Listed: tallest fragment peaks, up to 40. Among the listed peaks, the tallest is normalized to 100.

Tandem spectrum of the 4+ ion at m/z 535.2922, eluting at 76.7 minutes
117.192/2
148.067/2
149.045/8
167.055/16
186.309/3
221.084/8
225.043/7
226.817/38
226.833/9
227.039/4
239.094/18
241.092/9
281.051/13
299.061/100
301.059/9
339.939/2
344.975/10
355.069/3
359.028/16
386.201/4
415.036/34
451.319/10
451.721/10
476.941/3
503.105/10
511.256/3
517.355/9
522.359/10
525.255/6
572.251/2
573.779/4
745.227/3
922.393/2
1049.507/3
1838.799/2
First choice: (tmtpro)-VHDDMFPLEEVAK(tmtpro)
Estimated confidence: 90%
PTMs: a TMTpro tag on the N-terminus and a TMTpro tag on K13
Precursor mass error: +1.0 ppm
Cleavages seen: 6 of 12
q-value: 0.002
Order taken from the database: V1-D4, L8-V11
Identified fragments:
451.319 → y1+
522.359 → y2+
386.201 → b4++
451.721 → b5++
1049.507 → b6+
525.255 → b6++
573.779 → b7++

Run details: The sample was digested using trypsin. Instrument for these spectra: Orbitrap Fusion Lumos.